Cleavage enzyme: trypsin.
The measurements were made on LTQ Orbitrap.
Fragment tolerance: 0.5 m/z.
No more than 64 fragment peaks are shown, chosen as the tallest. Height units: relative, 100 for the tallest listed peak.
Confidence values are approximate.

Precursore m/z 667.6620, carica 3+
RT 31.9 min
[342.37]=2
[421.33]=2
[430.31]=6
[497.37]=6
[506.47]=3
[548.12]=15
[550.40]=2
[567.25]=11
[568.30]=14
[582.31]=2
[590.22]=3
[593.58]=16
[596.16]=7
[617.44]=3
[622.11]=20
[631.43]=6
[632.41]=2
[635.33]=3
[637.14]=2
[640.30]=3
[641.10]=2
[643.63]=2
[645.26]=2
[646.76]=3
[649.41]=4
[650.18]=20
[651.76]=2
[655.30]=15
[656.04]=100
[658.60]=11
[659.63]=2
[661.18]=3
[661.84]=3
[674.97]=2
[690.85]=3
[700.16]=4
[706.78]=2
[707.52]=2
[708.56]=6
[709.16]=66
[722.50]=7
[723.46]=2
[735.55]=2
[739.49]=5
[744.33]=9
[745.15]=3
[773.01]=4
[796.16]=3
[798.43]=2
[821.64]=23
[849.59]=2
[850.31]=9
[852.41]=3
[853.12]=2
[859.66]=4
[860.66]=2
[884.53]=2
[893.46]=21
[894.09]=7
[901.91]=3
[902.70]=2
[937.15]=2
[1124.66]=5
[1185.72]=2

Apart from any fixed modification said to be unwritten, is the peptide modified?
Yes. Present: a heavy SILAC label on R21.

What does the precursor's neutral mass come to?
Subtract 1.00728 from the m/z and multiply the result by 3: 1999.964 Da.

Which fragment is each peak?
y4 at 506.47 | y5 at 635.33 | y6 at 722.50 | y7 at 859.66 | y11 at 1185.72 | y11²⁺ at 593.58 | y12²⁺ at 622.11 | y14²⁺ at 709.16 | y15²⁺ at 744.33 | y16²⁺ at 773.01 | y17²⁺ at 821.64 | y17³⁺ at 548.12 | y18²⁺ at 850.31 | y19²⁺ at 893.46 | y20²⁺ at 937.15 | b15²⁺ at 640.30 | y5-H2O at 617.44 | b7-NH3 at 568.30 | b8-NH3 at 655.30 | b7-H2O or y18³⁺ at 567.25 | y6 13C at 723.46 | y7 13C at 860.66

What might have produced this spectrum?
  QSSGPGASSGPGGDHSELIVR(+6) 0.99

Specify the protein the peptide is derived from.
Isoform 2 of Elongation factor 1-delta (Eef1d, P57776-2), residues 39 to 59.

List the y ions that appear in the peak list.
y4, y5, y6, y7, y11, y12, y14, y15, y16, y17, y18, y19 and y20.

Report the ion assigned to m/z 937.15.
That's y20²⁺ at m/z 937.15, in other words the last 20 residues (SSGPGASSGPGGDHSELIVR), charge 2+.